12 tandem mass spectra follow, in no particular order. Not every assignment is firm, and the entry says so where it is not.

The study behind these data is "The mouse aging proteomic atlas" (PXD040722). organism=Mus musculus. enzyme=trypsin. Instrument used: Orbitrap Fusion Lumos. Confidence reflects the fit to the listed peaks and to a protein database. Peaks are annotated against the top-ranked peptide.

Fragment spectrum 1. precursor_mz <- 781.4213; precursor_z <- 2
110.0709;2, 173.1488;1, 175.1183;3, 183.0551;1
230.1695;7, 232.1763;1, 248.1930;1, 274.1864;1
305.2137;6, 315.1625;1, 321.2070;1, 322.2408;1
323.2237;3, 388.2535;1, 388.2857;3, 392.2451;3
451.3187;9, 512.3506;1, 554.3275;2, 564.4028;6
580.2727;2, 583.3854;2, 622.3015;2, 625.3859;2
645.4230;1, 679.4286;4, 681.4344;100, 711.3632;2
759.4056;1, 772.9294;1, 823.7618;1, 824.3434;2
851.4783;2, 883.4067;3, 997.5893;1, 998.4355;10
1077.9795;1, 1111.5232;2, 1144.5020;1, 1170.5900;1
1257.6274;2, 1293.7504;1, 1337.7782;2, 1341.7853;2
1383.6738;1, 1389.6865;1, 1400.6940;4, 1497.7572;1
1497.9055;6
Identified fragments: 451.32 is y1, 564.40 is y2, 679.43 is y3, 851.48 is y5, 1170.59 is y7, 392.25 is b1, 711.36 is b3, 883.41 is b5, 998.44 is b6, 1111.52 is b7, 554.33 is a2, 305.21 is tag ion
Candidate sequences:
* [TMTpro]-SW[Trp->Kynurenin]EGDDIK[TMTpro] | probable, 90%
Modified residues: a TMTpro tag on the N-terminus, oxidation to kynurenine on W2 and a TMTpro tag on K8; Precursor error: -0.0 ppm; Source protein: Rho guanine nucleotide exchange factor 7 (Arhgef7, Q9ES28); Location: 447-454; Residues the ladder does not order: W2-E3, G4-D5

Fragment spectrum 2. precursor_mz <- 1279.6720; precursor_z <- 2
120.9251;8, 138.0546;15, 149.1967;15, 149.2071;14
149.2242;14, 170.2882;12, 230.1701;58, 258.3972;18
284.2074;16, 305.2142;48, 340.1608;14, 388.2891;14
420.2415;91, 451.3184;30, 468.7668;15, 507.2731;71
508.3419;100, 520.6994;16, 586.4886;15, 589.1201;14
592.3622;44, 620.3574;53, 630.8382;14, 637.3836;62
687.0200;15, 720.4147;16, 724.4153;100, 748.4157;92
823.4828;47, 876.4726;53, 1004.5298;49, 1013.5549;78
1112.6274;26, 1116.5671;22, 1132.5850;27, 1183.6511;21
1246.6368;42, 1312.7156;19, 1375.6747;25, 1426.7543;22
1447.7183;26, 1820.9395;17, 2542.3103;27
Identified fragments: 451.32 is y1, 508.34 is y2, 637.38 is y3, 724.42 is y4, 823.48 is y5, 1013.55 is y6, 1112.63 is y7, 1183.65 is y8, 1312.72 is y9, 1426.75 is y10, 420.24 is b1, 507.27 is b2, 620.36 is b3, 748.42 is b4, 876.47 is b5, 1004.53 is b6, 1132.59 is b7, 1246.64 is b8, 1375.67 is b9, 592.36 is a3, 305.21 is tag ion
Candidate sequences:
* [TMTpro]-DSIQQQQNEAVW[Trp->Kynurenin]VSEGK[TMTpro] | probable, 90%
Modified residues: a TMTpro tag on the N-terminus, oxidation to kynurenine on W12 and a TMTpro tag on K17; Precursor error: +1.0 ppm; Source protein: Tight junction protein 2 (Tjp2, Q9Z0U1); Location: 855-871; Residues the ladder does not order: none

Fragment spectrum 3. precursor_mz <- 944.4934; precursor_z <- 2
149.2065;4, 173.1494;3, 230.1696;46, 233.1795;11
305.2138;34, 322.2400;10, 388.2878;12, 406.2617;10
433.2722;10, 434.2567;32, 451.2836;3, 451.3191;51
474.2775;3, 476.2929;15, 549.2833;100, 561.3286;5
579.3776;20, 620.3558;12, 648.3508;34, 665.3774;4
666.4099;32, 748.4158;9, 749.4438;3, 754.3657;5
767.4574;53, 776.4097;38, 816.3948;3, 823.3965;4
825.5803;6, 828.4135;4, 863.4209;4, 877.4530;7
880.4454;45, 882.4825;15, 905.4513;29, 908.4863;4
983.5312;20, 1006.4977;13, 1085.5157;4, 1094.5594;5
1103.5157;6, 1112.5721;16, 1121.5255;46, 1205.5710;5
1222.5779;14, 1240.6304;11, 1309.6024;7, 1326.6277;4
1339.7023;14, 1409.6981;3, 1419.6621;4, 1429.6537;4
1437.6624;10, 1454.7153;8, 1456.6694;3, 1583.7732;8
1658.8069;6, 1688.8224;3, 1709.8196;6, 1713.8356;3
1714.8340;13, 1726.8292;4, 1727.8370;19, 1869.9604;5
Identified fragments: 451.32 is y1, 579.38 is y2, 666.41 is y3, 767.46 is y4, 882.48 is y5, 983.53 is y6, 1112.57 is y7, 1240.63 is y8, 1339.70 is y9, 1454.72 is y10, 434.26 is b1, 549.28 is b2, 648.35 is b3, 776.41 is b4, 905.45 is b5, 1006.50 is b6, 1121.53 is b7, 1222.58 is b8, 1309.60 is b9, 1437.66 is b10, 749.44 is y4-H2O, 1094.56 is y7-H2O, 1103.52 is b7-H2O, 1419.66 is b10-H2O, 406.26 is a1, 620.36 is a3, 748.42 is a4, 877.45 is a5, 305.21 is tag ion
Candidate sequences:
* [TMTpro]-EDVQETDTSQK[TMTpro] | confident, 99%
Modified residues: a TMTpro tag on the N-terminus and a TMTpro tag on K11; Precursor error: +0.2 ppm; Residues the ladder does not order: none

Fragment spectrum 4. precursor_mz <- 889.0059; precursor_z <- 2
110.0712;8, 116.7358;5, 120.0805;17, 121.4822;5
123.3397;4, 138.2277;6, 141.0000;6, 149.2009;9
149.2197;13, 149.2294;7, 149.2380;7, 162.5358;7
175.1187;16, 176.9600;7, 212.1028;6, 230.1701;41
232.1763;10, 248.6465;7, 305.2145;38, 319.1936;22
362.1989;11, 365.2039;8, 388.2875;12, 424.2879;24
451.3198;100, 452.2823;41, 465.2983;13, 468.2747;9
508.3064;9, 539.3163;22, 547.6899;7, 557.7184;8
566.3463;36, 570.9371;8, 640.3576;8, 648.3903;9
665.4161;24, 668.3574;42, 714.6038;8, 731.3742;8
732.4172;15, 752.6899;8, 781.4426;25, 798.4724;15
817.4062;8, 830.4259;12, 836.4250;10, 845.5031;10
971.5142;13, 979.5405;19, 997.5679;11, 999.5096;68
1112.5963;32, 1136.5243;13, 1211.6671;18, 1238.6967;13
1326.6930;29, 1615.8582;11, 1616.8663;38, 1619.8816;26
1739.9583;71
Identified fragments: 451.32 is y1, 566.35 is y2, 665.42 is y3, 1238.70 is y7, 452.28 is b1, 539.32 is b2, 668.36 is b3, 781.44 is b4, 999.51 is b5, 1112.60 is b6, 1211.67 is b7, 1326.69 is b8, 648.39 is y3-NH3, 979.54 is y5-NH3, 424.29 is a1, 640.36 is a3, 971.51 is a5, 120.08 is immonium F, 305.21 is tag ion
Candidate sequences:
* [TMTpro]-FSELW[Dioxidation]IVDK[TMTpro] | probable, 90%
Modified residues: a TMTpro tag on the N-terminus, dioxidation on W5 and a TMTpro tag on K9; Precursor error: +1.0 ppm; Source protein: Antiviral innate immune response receptor RIG-I (Rigi, Q6Q899); Location: 182-190; Residues the ladder does not order: none

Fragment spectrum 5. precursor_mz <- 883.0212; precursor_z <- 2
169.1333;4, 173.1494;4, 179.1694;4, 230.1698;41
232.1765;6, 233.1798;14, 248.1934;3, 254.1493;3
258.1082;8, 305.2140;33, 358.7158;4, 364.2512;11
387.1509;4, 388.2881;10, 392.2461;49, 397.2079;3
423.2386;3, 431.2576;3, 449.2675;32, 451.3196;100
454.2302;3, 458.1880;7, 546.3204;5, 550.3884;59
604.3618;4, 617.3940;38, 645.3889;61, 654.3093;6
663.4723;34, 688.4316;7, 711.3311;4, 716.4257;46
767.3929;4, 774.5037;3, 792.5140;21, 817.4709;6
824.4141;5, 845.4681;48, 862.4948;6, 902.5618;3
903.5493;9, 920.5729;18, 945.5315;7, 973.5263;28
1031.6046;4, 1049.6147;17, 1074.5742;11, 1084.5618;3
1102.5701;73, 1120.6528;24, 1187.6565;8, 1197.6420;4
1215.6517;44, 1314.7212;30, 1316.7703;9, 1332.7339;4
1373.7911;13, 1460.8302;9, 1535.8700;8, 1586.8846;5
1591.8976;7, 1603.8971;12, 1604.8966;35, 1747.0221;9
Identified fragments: 451.32 is y1, 550.39 is y2, 663.47 is y3, 792.51 is y4, 920.57 is y5, 1049.61 is y6, 1120.65 is y7, 1316.77 is y9, 1373.79 is y10, 392.25 is b1, 449.27 is b2, 546.32 is b3, 645.39 is b4, 716.43 is b5, 845.47 is b6, 973.53 is b7, 1102.57 is b8, 1215.65 is b9, 1314.72 is b10, 774.50 is y4-H2O, 902.56 is y5-H2O, 903.55 is y5-NH3, 1031.60 is y6-H2O, 431.26 is b2-H2O, 1084.56 is b8-H2O, 1197.64 is b9-H2O, 364.25 is a1, 617.39 is a4, 688.43 is a5, 817.47 is a6, 945.53 is a7, 1074.57 is a8, 1187.66 is a9, 254.15 is int GPV, 258.11 is int EQ, 387.15 is int EQE, 397.21 is int PVAE, 458.19 is int AEQE, 654.31 is int PVAEQE, 305.21 is tag ion
Candidate sequences:
* [TMTpro]-SGPVAEQEIVK[TMTpro] | confident, 99%
Modified residues: a TMTpro tag on the N-terminus and a TMTpro tag on K11; Precursor error: +0.0 ppm; Source protein: Indolethylamine N-methyltransferase (Inmt, P40936); Location: 30-40; Residues the ladder does not order: none

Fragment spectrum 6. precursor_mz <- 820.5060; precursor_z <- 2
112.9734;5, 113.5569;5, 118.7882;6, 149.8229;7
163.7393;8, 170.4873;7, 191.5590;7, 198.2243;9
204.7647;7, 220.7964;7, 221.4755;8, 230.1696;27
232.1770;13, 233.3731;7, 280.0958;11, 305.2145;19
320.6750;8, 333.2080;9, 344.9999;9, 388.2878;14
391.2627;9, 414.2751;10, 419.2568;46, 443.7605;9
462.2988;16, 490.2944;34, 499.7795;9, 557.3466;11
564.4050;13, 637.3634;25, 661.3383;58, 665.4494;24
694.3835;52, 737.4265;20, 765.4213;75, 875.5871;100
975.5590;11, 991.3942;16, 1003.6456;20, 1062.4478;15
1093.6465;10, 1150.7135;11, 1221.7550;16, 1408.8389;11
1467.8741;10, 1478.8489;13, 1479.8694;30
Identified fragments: 564.41 is y2, 665.45 is y3, 875.59 is y5, 1003.65 is y7, 1150.71 is y8, 1221.76 is y9, 419.26 is b1, 490.29 is b2, 637.36 is b3, 694.38 is b4, 765.42 is b5, 975.56 is b7, 391.26 is a1, 462.30 is a2, 737.43 is a5, 305.21 is tag ion
Candidate sequences:
* [TMTpro]-NAFGAPLTK[TMTpro]L | confident, 99%
Modified residues: a TMTpro tag on the N-terminus and a TMTpro tag on K9; Precursor error: +1.2 ppm; Source protein: Short-chain specific acyl-CoA dehydrogenase, mitochondrial (Acads, Q07417); Location: 298-307; Residues the ladder does not order: P6-L7, K9-L10

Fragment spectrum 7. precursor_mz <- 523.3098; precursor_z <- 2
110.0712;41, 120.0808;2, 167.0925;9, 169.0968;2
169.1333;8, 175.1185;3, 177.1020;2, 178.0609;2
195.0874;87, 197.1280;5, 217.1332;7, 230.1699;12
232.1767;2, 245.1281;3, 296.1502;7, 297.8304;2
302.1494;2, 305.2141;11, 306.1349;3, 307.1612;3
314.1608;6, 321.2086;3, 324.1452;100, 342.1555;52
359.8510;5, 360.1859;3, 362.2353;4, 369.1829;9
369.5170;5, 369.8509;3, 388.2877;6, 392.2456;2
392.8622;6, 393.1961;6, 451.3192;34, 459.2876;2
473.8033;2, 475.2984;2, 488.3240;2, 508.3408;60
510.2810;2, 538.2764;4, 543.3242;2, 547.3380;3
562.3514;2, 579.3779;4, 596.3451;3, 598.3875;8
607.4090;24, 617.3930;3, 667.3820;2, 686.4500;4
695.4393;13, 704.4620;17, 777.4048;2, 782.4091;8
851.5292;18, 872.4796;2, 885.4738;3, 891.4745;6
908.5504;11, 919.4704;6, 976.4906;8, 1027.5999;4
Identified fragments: 451.32 is y1, 508.34 is y2, 607.41 is y3, 704.46 is y4, 851.53 is y5, 908.55 is y6, 195.09 is b2, 342.16 is b3, 538.28 is b5, 686.45 is y4-H2O, 324.15 is b3-H2O, 167.09 is a2, 314.16 is a3, 510.28 is a5, 169.13 is int PV-CO, 197.13 is int PV, 217.13 is int FP-CO, 245.13 is int FP, 302.15 is int GFP, 110.07 is immonium H, 120.08 is immonium F, 305.21 is tag ion
Candidate sequences:
* HGFPVGK[TMTpro] | confident, 99%
Modified residues: a TMTpro tag on K7; Precursor error: +0.9 ppm; Source protein: Glutathione hydrolase 1 proenzyme (Ggt1, Q60928); Location: 165-171; Residues the ladder does not order: none

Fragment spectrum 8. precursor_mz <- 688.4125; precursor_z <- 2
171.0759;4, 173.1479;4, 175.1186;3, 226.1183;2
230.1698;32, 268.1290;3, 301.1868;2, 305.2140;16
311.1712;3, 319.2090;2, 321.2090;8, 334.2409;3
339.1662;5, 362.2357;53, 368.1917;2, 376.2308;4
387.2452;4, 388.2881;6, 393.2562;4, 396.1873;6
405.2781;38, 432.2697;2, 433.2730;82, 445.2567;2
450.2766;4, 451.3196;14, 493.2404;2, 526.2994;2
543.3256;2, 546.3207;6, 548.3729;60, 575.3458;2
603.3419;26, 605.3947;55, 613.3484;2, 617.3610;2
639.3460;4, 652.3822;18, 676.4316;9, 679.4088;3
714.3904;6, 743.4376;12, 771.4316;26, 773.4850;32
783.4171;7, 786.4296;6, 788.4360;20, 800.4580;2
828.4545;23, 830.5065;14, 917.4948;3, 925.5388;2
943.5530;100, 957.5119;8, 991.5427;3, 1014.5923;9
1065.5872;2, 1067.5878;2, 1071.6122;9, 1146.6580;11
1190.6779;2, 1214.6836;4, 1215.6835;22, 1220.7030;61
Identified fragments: 451.32 is y1, 548.37 is y2, 605.39 is y3, 676.43 is y4, 773.49 is y5, 387.25 is y5^2, 830.51 is y6, 943.55 is y7, 1014.59 is y8, 362.24 is b1, 433.27 is b2, 546.32 is b3, 603.34 is b4, 771.43 is b6, 828.45 is b7, 334.24 is a1, 405.28 is a2, 575.35 is a4, 743.44 is a6, 800.46 is a7, 679.41 is prec-H2O^2, 171.08 is int P[Oxidation]G, 226.12 is int GPA, 268.13 is int P[Oxidation]GP, 339.17 is int AP[Oxidation]GP, 396.19 is int P[Oxidation]GPAG, 493.24 is int P[Oxidation]GPAGP, 305.21 is tag ion
Candidate sequences:
* [TMTpro]-GAP[Oxidation]GPAGPK[TMTpro] | probable, 90%
Modified residues: a TMTpro tag on the N-terminus, oxidation on P3 and a TMTpro tag on K9; Precursor error: -0.9 ppm; Source protein: Collagen alpha-1(I) chain (Col1a1, P11087); Location: 501-509; Residues the ladder does not order: none

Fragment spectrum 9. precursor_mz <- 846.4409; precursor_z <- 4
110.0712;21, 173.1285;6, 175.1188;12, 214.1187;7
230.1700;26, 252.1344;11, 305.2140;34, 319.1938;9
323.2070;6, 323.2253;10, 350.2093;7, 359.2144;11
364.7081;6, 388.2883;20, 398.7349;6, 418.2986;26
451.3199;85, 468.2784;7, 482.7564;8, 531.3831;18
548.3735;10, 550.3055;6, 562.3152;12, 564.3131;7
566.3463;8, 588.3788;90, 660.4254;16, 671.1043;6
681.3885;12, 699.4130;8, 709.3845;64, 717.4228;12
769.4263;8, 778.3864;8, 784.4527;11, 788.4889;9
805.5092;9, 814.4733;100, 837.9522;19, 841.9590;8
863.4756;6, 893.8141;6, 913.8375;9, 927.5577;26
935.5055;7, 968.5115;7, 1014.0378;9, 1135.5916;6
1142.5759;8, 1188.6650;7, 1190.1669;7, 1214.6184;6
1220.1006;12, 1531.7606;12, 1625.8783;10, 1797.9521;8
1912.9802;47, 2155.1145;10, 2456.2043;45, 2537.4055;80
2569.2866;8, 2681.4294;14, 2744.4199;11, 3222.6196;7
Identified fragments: 451.32 is y1, 588.38 is y2, 717.42 is y3, 359.21 is y3^2, 814.47 is y4, 927.56 is y5, 550.31 is y7^2, 418.30 is b1, 531.38 is b2, 660.43 is b3, 788.49 is b4, 1135.59 is b6, 784.45 is b7^2, 841.96 is b8^2, 1797.95 is b9, 1912.98 is b10, 2155.11 is b12, 1142.58 is b13^2, 2456.20 is b15, 2569.29 is b16, 699.41 is y3-H2O, 350.21 is y3-H2O^2, 398.73 is y4-H2O^2, 778.39 is int K[TMTpro]DDD, 110.07 is immonium H, 305.21 is tag ion
Candidate sequences:
* [TMTpro]-LLEQW[Dioxidation]EK[TMTpro]DDDIEEGDLPEHK[TMTpro] | probable, 90%
Modified residues: a TMTpro tag on the N-terminus, dioxidation on W5, a TMTpro tag on K7 and a TMTpro tag on K20; Precursor error: -1.6 ppm; Source protein: LRP chaperone MESD (Mesd, Q9ERE7); Location: 57-76; Residues the ladder does not order: W5-E6, I11-E12, G14-D15

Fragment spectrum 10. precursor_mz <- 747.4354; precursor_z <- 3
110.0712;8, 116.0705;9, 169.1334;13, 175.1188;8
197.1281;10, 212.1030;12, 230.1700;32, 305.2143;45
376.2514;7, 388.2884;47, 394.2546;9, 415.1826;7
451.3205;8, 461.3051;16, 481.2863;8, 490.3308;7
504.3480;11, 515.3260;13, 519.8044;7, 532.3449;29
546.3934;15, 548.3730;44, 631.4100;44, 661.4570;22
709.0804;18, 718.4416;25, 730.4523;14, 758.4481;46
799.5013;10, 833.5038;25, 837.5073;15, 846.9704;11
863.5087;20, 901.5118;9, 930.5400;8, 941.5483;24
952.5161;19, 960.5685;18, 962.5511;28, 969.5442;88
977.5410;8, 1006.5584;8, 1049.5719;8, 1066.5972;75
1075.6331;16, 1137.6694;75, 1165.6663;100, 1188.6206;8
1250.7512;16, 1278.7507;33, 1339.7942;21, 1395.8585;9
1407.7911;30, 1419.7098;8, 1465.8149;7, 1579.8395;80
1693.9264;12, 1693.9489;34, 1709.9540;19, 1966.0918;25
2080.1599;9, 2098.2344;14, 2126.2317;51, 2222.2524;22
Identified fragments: 116.07 is y1, 548.37 is y2, 661.46 is y3, 833.50 is y5, 962.55 is y6, 1075.63 is y7, 376.25 is b1, 758.45 is b4, 969.54 is b6, 1066.60 is b7, 1165.67 is b8, 1278.75 is b9, 1407.79 is b10, 1579.84 is b12, 846.97 is b13^2, 1465.81 is y11-NH3, 515.33 is b2-NH3, 952.52 is b6-NH3, 1049.57 is b7-NH3, 730.45 is a4, 941.55 is a6, 1137.67 is a8, 1250.75 is a9, 169.13 is int PV-CO, 197.13 is int PV, 212.10 is int PN, 415.18 is int IEGD, 546.39 is int LK[TMTpro], 718.44 is int GDLK[TMTpro], 305.21 is tag ion
Candidate sequences:
* [TMTpro]-ARPEPNPVIEGDLK[TMTpro]P | confident, 99%
Modified residues: a TMTpro tag on the N-terminus and a TMTpro tag on K14; Precursor error: +1.0 ppm; Source protein: NADH dehydrogenase [ubiquinone] 1 alpha subcomplex subunit 8 (Ndufa8, Q9DCJ5); Location: 146-160; Residues the ladder does not order: R2-E4, P5-N6, G11-D12

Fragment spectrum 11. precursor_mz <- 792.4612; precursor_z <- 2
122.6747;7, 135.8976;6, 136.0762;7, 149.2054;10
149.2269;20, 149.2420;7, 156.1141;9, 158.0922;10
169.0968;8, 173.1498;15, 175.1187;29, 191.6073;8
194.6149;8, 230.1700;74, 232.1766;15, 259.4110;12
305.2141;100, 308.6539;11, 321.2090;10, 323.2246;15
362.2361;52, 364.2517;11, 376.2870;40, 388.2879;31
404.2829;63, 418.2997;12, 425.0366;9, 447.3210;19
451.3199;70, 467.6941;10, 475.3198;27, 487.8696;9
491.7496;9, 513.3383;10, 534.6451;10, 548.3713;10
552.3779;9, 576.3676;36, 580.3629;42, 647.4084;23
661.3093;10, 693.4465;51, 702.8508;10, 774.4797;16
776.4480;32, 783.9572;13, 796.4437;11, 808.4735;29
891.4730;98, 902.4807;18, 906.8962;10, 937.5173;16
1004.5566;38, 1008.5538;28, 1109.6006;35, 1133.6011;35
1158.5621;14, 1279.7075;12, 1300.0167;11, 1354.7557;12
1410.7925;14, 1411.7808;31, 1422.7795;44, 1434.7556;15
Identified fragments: 451.32 is y1, 580.36 is y2, 693.45 is y3, 808.47 is y4, 937.52 is y5, 1008.55 is y6, 1109.60 is y7, 362.24 is b1, 475.32 is b2, 576.37 is b3, 647.41 is b4, 776.45 is b5, 891.47 is b6, 1004.56 is b7, 1133.60 is b8, 447.32 is a2, 548.37 is a3, 305.21 is tag ion
Candidate sequences:
* [TMTpro]-GLTAEDIEK[TMTpro] | confident, 99%
Modified residues: a TMTpro tag on the N-terminus and a TMTpro tag on K9; Precursor error: +1.0 ppm; Source protein: Atypical kinase COQ8A, mitochondrial (Coq8a, Q60936); Location: 169-177; Residues the ladder does not order: none

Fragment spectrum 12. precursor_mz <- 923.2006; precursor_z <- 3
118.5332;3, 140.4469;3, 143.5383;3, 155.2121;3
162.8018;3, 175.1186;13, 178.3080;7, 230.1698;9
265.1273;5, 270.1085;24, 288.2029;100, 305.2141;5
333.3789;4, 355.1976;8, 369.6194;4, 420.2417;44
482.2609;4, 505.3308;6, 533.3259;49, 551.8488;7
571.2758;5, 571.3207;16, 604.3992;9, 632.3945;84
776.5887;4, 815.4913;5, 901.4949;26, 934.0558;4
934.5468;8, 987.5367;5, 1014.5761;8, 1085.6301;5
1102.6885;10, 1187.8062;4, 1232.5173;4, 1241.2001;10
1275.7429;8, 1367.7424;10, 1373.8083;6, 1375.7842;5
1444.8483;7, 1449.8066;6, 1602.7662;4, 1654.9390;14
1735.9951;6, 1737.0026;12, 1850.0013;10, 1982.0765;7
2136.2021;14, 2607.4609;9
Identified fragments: 175.12 is y1, 288.20 is y2, 571.32 is y5, 1102.69 is y7, 551.85 is y7^2, 1373.81 is y10, 1444.85 is y11, 1654.94 is y13, 934.06 is y15^2, 2136.20 is y18, 420.24 is b1, 533.33 is b2, 632.39 is b3, 901.49 is b6, 1014.58 is b7, 1736.00 is y14-H2O, 1737.00 is y14-NH3, 505.33 is a2, 604.40 is a3, 270.11 is int PGD, 482.26 is int PGDIV, 305.21 is tag ion
Candidate sequences:
* [TMTpro]-DIVPGDIVE[Dehydrated]VAVGDK[TMTpro]VPADIR | possible, 55%
* [TMTpro]-DIVPGDIVE[Dehydrated]VAVGDK[TMTpro]VPADLR | unlikely, 30%